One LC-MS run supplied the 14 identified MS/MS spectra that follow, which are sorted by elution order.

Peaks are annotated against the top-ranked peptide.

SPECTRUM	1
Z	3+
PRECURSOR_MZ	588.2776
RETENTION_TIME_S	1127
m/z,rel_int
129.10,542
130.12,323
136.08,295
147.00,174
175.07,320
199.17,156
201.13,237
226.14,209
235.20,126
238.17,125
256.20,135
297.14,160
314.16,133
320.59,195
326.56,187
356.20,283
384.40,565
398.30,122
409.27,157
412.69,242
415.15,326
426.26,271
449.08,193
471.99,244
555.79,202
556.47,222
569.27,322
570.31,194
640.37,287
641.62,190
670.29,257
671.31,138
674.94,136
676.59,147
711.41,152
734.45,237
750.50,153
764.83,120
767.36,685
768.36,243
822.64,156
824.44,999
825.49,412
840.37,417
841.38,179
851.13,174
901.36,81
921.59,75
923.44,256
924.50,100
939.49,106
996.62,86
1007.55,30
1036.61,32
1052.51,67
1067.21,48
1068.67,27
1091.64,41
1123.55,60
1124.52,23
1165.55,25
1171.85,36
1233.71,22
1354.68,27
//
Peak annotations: 175.07 -> y1, 409.27 -> y3, 569.27 -> y5, 670.29 -> y6, 767.36 -> y7, 384.40 -> y7 2+, 824.44 -> y8, 412.69 -> y8 2+, 923.44 -> y9, 1052.51 -> y10, 1123.55 -> y11, 674.94 -> y13 2+, 314.16 -> b3, 415.15 -> b4, 640.37 -> b6, 711.41 -> b7, 356.20 -> b7 2+, 840.37 -> b8, 939.49 -> b9, 1354.68 -> b14, 671.31 -> y6 M+1, 768.36 -> y7 M+1, 825.49 -> y8 M+1, 841.38 -> b8 M+1, 924.50 -> y9 M+1, 1124.52 -> y11 M+1
Top hit: PSETPQAEVGPTGCPHR
Reliability: probable

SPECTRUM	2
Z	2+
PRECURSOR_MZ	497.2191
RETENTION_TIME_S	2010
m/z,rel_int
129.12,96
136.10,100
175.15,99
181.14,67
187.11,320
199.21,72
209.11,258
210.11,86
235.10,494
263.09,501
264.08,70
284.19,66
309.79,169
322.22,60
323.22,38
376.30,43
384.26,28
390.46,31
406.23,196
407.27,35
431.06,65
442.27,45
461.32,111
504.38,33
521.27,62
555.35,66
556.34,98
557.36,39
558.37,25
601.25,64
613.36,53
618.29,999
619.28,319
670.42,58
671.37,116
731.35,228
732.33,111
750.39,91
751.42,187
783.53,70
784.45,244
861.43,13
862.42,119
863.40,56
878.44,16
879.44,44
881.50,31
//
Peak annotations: 175.15 -> y1, 406.23 -> y3, 521.27 -> y4, 618.29 -> y5, 309.79 -> y5 2+, 731.35 -> y6, 862.42 -> y7, 263.09 -> b2, 376.30 -> b3, 601.25 -> y5-NH3, 235.10 -> a2, 407.27 -> y3 M+1, 619.28 -> y5 M+1, 732.33 -> y6 M+1, 863.40 -> y7 M+1
Top hit: MMIPDCQR
Reliability: probable

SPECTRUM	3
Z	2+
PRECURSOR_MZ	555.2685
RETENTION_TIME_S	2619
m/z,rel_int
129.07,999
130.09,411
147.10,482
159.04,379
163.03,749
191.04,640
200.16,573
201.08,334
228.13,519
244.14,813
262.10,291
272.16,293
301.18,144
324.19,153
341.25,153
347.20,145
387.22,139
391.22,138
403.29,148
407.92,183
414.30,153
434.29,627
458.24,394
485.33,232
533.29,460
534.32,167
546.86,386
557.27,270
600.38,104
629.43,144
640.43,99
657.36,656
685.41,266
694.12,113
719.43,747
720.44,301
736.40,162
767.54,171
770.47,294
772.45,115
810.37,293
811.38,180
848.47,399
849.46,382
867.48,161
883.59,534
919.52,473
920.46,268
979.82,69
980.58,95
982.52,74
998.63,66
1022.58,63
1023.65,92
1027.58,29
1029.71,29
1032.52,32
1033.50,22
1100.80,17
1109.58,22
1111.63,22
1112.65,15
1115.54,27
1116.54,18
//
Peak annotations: 147.10 -> y1, 347.20 -> y3, 434.29 -> y4, 533.29 -> y5, 719.43 -> y6, 848.47 -> y7, 919.52 -> y8, 1022.58 -> y9, 191.04 -> b2, 262.10 -> b3, 391.22 -> b4, 129.07 -> y1-H2O, 244.14 -> b3-H2O, 163.03 -> a2, 159.04 -> Imm-W, 534.32 -> y5 M+1, 720.44 -> y6 M+1, 920.46 -> y8 M+1
Top hit: SCAEWVSLSK
Reliability: probable

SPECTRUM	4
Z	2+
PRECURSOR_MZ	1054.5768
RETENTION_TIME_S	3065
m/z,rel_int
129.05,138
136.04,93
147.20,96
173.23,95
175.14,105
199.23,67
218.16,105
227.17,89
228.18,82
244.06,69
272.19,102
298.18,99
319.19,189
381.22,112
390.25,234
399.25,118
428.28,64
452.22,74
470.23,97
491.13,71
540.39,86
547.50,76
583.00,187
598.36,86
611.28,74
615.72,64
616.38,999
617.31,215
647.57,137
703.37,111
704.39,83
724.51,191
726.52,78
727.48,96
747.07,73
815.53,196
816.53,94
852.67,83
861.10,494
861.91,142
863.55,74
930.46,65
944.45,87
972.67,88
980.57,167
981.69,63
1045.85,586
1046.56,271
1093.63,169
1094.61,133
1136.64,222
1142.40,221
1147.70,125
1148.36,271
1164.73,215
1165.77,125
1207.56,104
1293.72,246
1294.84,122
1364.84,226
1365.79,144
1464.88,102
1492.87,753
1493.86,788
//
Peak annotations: 147.20 -> y1, 218.16 -> y2, 319.19 -> y3, 390.25 -> y4, 616.38 -> y6, 815.53 -> y8, 944.45 -> y9, 228.18 -> b2, 540.39 -> b5, 611.28 -> b6, 724.51 -> b7, 852.67 -> b8, 980.57 -> b9, 1093.63 -> b10, 547.50 -> b10 2+, 1164.73 -> b11, 583.00 -> b11 2+, 1293.72 -> b12, 647.57 -> b12 2+, 1364.84 -> b13, 1492.87 -> b14, 747.07 -> b14 2+, 598.36 -> y6-H2O, 726.52 -> y7-H2O, 727.48 -> y7-NH3, 452.22 -> b4-NH3, 1147.70 -> b11-NH3, 1464.88 -> a14, 129.05 -> y1-H2O or a1, 1045.85 -> precursor-H2O 2+, 617.31 -> y6 M+1, 816.53 -> y8 M+1, 981.69 -> b9 M+1, 1094.61 -> b10 M+1, 1165.77 -> b11 M+1, 1294.84 -> b12 M+1, 1365.79 -> b13 M+1, 1493.86 -> b14 M+1
Top hit: RALQAAIQQLAEAQPEATAK
Reliability: confident

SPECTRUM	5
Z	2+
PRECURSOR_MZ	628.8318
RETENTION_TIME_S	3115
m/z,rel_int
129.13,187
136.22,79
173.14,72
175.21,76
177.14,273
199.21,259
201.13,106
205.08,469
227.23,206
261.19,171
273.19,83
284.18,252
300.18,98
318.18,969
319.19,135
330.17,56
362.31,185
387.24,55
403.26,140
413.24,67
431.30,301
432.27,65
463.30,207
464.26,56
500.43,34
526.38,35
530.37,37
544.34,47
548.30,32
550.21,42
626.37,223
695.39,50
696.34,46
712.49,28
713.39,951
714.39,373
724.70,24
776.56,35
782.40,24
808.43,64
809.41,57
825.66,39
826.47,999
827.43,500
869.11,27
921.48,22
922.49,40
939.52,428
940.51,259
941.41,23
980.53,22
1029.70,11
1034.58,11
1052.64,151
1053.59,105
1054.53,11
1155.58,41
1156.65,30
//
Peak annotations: 261.19 -> y2, 362.31 -> y3, 463.30 -> y4, 626.37 -> y5, 713.39 -> y6, 826.47 -> y7, 939.52 -> y8, 1052.64 -> y9, 1155.58 -> y10, 205.08 -> b2, 318.18 -> b3, 431.30 -> b4, 544.34 -> b5, 129.13 -> y1-H2O, 695.39 -> y6-H2O, 808.43 -> y7-H2O, 921.48 -> y8-H2O, 922.49 -> y8-NH3, 1034.58 -> y9-H2O, 300.18 -> b3-H2O, 413.24 -> b4-H2O, 526.38 -> b5-H2O, 776.56 -> b7-H2O, 177.14 -> a2, 403.26 -> a4, 136.22 -> Imm-Y, 432.27 -> b4 M+1, 464.26 -> y4 M+1, 714.39 -> y6 M+1, 827.43 -> y7 M+1, 940.51 -> y8 M+1, 1053.59 -> y9 M+1, 1156.65 -> y10 M+1
Top hit: TCLLISYTTNK
Reliability: probable

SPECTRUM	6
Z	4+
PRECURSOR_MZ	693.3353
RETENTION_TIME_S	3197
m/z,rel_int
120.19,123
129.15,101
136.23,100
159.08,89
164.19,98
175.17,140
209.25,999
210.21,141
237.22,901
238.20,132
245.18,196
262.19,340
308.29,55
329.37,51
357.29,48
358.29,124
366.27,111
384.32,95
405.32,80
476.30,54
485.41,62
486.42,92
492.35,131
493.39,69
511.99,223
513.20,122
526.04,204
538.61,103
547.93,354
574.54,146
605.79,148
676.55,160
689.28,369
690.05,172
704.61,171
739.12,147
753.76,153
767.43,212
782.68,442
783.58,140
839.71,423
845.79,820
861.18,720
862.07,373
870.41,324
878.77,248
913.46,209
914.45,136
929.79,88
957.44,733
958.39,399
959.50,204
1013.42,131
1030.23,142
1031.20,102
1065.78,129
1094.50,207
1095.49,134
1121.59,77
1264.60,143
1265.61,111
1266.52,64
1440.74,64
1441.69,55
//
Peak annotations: 175.17 -> y1, 262.19 -> y2, 492.35 -> y4, 767.43 -> y6, 870.41 -> y7, 957.44 -> y8, 1094.50 -> y9, 547.93 -> y9 2+, 1264.60 -> y11, 739.12 -> y13 2+, 861.18 -> y15 2+, 929.79 -> y16 2+, 1030.23 -> y18 2+, 1065.78 -> y19 2+, 845.79 -> y22 3+, 878.77 -> y23 3+, 237.22 -> b2, 913.46 -> b8, 526.04 -> b9 2+, 704.61 -> b12 2+, 782.68 -> b14 2+, 245.18 -> y2-NH3, 366.27 -> b3-H2O, 209.25 -> a2, 485.41 -> a4, 384.32 -> b3 or y6 2+, 574.54 -> b10 2+ or y15 3+, 753.76 -> y20 3+ or b13 2+, 120.19 -> Imm-F, 914.45 -> b8 M+1, 958.39 -> y8 M+1, 1095.49 -> y9 M+1, 1265.61 -> y11 M+1
Top hit: HVFEQASNHPFLVGLHSCFQTESR
Reliability: probable

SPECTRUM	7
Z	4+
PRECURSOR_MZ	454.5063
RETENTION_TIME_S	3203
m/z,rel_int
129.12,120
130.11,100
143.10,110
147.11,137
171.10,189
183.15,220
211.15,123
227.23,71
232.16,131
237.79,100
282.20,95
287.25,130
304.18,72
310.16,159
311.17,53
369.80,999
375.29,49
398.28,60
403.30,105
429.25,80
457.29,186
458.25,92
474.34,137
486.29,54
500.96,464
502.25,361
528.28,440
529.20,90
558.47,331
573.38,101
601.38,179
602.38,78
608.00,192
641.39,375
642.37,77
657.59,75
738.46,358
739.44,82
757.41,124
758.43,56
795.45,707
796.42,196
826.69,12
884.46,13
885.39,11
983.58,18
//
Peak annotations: 232.16 -> y2, 237.79 -> y4 2+, 757.41 -> y6, 500.96 -> y8 2+, 558.47 -> y9 2+, 608.00 -> y10 2+, 657.59 -> y11 2+, 304.18 -> b2, 403.30 -> b3, 502.25 -> b4, 601.38 -> b5, 287.25 -> b2-NH3, 884.46 -> b8-H2O, 375.29 -> a3, 573.38 -> a5, 457.29 -> y7 2+ or y4-NH3, 474.34 -> y4 or a4, 602.38 -> b5 M+1, 758.43 -> y6 M+1
Top hit: FRVVVVDSRPWLEGR
Reliability: confident

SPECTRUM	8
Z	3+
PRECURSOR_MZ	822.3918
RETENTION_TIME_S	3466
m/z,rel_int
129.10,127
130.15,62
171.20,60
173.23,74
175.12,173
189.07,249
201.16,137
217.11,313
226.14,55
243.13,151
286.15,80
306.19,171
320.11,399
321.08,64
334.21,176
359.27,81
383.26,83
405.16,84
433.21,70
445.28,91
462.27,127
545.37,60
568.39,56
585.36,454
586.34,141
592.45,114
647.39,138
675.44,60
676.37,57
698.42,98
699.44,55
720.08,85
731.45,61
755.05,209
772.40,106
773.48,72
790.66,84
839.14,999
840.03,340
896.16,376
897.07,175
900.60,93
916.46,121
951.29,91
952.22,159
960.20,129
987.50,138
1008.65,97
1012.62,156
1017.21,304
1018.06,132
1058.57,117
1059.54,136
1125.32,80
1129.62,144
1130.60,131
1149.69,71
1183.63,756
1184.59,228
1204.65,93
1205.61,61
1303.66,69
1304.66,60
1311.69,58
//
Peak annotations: 175.12 -> y1, 359.27 -> y3, 585.36 -> y5, 698.42 -> y6, 1012.62 -> y8, 1149.69 -> y9, 755.05 -> y13 2+, 790.66 -> y14 2+, 839.14 -> y15 2+, 896.16 -> y16 2+, 960.20 -> y17 2+, 1017.21 -> y18 2+, 1125.32 -> y20 2+, 217.11 -> b2, 320.11 -> b3, 433.21 -> b4, 675.44 -> b6, 568.39 -> y5-NH3, 772.40 -> b7-NH3, 189.07 -> a2, 405.16 -> a4, 586.34 -> y5 M+1, 699.44 -> y6 M+1
Top hit: SECINQNPAASSNHWQIPELAR
Reliability: probable

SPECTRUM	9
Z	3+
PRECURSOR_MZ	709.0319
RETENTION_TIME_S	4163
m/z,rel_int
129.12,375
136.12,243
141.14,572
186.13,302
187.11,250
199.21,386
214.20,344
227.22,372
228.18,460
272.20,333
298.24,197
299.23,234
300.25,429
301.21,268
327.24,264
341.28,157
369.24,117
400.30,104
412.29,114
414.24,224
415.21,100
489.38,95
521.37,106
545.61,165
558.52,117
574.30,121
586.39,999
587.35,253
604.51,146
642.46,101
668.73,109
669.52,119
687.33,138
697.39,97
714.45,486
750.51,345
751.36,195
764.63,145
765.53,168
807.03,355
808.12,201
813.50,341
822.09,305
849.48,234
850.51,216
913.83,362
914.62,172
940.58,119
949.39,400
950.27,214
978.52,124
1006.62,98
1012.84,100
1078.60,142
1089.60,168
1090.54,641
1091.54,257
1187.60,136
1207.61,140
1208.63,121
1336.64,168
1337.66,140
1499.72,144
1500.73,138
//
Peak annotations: 489.38 -> y4, 586.39 -> y5, 714.45 -> y6, 1078.60 -> y9, 1207.61 -> y10, 604.51 -> y10 2+, 1336.64 -> y11, 668.73 -> y11 2+, 1499.72 -> y12, 750.51 -> y12 2+, 807.03 -> y13 2+, 913.83 -> y15 2+, 1006.62 -> y16 2+, 300.25 -> b2, 414.24 -> b3, 129.12 -> y1-H2O, 272.20 -> a2, 697.39 -> b11-H2O 2+ or y6-NH3, 136.12 -> Imm-Y, 587.35 -> y5 M+1, 1208.63 -> y10 M+1, 1337.66 -> y11 M+1, 1500.73 -> y12 M+1
Top hit: IWNVIYEENCFKPQTIK
Reliability: probable

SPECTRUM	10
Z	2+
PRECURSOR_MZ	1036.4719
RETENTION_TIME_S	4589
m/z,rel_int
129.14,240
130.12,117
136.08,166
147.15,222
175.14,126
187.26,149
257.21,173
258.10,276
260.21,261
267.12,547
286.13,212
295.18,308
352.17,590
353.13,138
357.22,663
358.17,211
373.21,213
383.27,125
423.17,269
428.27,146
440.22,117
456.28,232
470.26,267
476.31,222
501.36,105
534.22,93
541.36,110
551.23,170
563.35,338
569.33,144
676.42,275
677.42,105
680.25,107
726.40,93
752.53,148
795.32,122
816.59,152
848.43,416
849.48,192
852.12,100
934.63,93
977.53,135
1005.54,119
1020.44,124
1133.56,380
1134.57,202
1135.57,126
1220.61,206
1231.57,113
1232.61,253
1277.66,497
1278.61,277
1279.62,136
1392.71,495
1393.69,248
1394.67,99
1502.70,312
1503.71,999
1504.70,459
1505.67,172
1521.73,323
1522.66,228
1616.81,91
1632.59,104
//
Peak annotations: 147.15 -> y1, 260.21 -> y2, 373.21 -> y3, 476.31 -> y4, 563.35 -> y5, 676.42 -> y6, 848.43 -> y8, 977.53 -> y9, 1133.56 -> y11, 1220.61 -> y12, 1277.66 -> y13, 1392.71 -> y14, 1521.73 -> y15, 295.18 -> b2, 352.17 -> b3, 423.17 -> b4, 551.23 -> b5, 680.25 -> b6, 795.32 -> b7, 129.14 -> y1-H2O, 752.53 -> y15-H2O 2+, 816.59 -> y16-H2O 2+, 534.22 -> b5-NH3, 1020.44 -> b10-H2O, 267.12 -> a2, 136.08 -> Imm-Y, 353.13 -> b3 M+1, 677.42 -> y6 M+1, 849.48 -> y8 M+1, 1134.57 -> y11 M+1, 1278.61 -> y13 M+1, 1393.69 -> y14 M+1, 1522.66 -> y15 M+1
Top hit: MYGAQEDGSVGEGDLSCILK
Reliability: probable

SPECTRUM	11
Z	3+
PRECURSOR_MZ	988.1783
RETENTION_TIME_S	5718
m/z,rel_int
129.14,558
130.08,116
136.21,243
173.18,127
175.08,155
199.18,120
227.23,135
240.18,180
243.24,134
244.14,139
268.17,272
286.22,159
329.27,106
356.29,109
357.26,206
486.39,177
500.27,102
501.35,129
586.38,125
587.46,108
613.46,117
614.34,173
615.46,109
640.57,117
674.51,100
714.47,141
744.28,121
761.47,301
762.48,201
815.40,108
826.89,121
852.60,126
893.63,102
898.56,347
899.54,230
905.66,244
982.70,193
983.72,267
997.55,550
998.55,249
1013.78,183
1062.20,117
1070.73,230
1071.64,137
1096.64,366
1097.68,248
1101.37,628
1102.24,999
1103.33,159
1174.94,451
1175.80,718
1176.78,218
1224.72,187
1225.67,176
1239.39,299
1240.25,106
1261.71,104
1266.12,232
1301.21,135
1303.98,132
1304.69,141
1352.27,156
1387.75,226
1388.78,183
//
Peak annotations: 175.08 -> y1, 501.35 -> y3, 898.56 -> y7, 997.55 -> y8, 1096.64 -> y9, 1224.72 -> y10, 1387.75 -> y11, 640.57 -> y16 3+, 1101.37 -> y19 2+, 1239.39 -> y21 2+, 173.18 -> b2, 286.22 -> b3, 357.26 -> b4, 486.39 -> b5, 761.47 -> b7, 674.51 -> b13 2+, 983.72 -> b18 2+, 268.17 -> b3-H2O, 329.27 -> a4, 586.38 -> a6, 614.34 -> y4 or b6, 1174.94 -> y20 2+ or b22 2+, 136.21 -> Imm-Y, 899.54 -> y7 M+1, 998.55 -> y8 M+1, 1097.68 -> y9 M+1, 1225.67 -> y10 M+1, 1388.78 -> y11 M+1
Top hit: ATLAEKFPDATDSEVYKVVGNLLYYR
Reliability: confident

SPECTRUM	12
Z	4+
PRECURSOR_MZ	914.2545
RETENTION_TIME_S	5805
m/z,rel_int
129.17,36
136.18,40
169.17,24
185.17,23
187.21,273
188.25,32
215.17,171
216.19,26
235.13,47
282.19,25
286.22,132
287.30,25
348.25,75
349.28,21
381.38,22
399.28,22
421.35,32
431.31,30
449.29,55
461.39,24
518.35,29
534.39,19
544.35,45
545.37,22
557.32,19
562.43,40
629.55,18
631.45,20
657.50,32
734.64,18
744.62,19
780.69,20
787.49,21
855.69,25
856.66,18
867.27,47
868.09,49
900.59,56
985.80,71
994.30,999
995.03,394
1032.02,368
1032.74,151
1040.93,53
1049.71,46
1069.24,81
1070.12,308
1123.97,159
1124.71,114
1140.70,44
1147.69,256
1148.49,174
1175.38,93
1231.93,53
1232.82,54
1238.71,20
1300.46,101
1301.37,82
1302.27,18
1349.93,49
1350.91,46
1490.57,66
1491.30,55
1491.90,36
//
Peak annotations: 557.32 -> y5, 1049.71 -> y19 2+, 1175.38 -> y21 2+, 1231.93 -> y22 2+, 1300.46 -> y23 2+, 867.27 -> y23 3+, 1349.93 -> y24 2+, 1490.57 -> y27 2+, 994.30 -> y27 3+, 1032.02 -> y28 3+, 1069.24 -> y29 3+, 1123.97 -> y30 3+, 1147.69 -> y31 3+, 215.17 -> b2, 286.22 -> b3, 449.29 -> b4, 562.43 -> b5, 431.31 -> b4-H2O, 544.35 -> b5-H2O, 187.21 -> a2 or y3 2+, 136.18 -> Imm-Y, 545.37 -> b5-H2O M+1
Top hit: TLAYLLPAIVHINHQPYLERGDGPICLVLAPTR
Reliability: probable

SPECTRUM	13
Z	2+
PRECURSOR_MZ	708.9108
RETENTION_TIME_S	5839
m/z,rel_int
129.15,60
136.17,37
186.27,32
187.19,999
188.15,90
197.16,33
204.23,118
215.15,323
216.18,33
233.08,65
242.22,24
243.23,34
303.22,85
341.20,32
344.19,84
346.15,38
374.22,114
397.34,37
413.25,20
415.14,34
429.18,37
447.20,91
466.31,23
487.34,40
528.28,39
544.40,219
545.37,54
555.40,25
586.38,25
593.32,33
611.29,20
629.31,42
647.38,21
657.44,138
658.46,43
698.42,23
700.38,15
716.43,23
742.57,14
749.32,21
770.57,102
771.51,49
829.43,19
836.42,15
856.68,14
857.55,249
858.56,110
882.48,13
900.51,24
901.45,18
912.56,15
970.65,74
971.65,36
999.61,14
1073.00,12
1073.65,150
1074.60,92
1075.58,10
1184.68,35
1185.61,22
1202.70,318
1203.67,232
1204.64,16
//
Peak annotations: 204.23 -> y2, 303.22 -> y3, 374.22 -> y4, 487.34 -> y5, 544.40 -> y6, 657.44 -> y7, 770.57 -> y8, 857.55 -> y9, 970.65 -> y10, 1073.65 -> y11, 1202.70 -> y12, 215.15 -> b2, 344.19 -> b3, 447.20 -> b4, 647.38 -> b6, 129.15 -> y1-H2O, 1184.68 -> y12-H2O, 197.16 -> b2-H2O, 429.18 -> b4-H2O, 629.31 -> b6-H2O, 912.56 -> b9-H2O, 187.19 -> a2, 545.37 -> y6 M+1, 771.51 -> y8 M+1, 858.56 -> y9 M+1, 971.65 -> y10 M+1, 1074.60 -> y11 M+1, 1203.67 -> y12 M+1
Top hit: TIECISLIGLAVGK
Reliability: probable

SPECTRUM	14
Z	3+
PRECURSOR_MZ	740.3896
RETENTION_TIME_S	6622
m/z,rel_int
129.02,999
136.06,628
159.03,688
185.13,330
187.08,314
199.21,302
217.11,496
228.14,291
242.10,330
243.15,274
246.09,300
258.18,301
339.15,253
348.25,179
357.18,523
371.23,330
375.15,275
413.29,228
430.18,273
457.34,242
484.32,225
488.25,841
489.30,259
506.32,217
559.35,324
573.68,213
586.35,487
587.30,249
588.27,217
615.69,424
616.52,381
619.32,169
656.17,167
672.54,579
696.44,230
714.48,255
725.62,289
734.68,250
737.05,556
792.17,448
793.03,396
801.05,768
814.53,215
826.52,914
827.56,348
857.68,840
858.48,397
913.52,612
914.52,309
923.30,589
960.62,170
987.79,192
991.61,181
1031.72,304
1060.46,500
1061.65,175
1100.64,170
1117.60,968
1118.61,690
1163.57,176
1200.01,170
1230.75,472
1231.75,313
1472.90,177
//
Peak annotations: 488.25 -> y4, 826.52 -> y7, 913.52 -> y8, 457.34 -> y8 2+, 1060.46 -> y9, 1117.60 -> y10, 559.35 -> y10 2+, 1230.75 -> y11, 672.54 -> y12 2+, 1472.90 -> y13, 737.05 -> y13 2+, 801.05 -> y14 2+, 857.68 -> y15 2+, 923.30 -> y16 2+, 987.79 -> y17 2+, 159.03 -> b2, 246.09 -> b3, 375.15 -> b4, 506.32 -> b5, 619.32 -> b6, 228.14 -> b3-H2O, 615.69 -> y16 3+ or y11 2+, 734.68 -> precursor-H2O 3+, 489.30 -> y4 M+1, 827.56 -> y7 M+1, 914.52 -> y8 M+1, 1061.65 -> y9 M+1, 1118.61 -> y10 M+1, 1231.75 -> y11 M+1
Top hit: TGSEMLQELLGFSPLKPLCR
Reliability: probable

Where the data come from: The sample was obtained from Homo sapiens. The study asks whether the two splice isoforms of CDC42, the ubiquitous (CDC42u) and the brain isoform (CDC42b), bind different partners. GFP-tagged constitutively active forms of each isoform, and a GFP-only control, were expressed in HEK cells and pulled down with GFP-Trap beads. Co-precipitated proteins were identified by LC-MS/MS with 4 replicates per condition. Recorded for this sample: strain: HEK; material: cell lysate; extract: GFP-Trap immunoprecipitation, on-bead trypsin/LysC digest; time: 2 days after transfection. Digestion of the proteins employed trypsin. MS instrument: Orbitrap Fusion | fragmentation: HCD. Expect fragment mass errors of up to 0.5 m/z.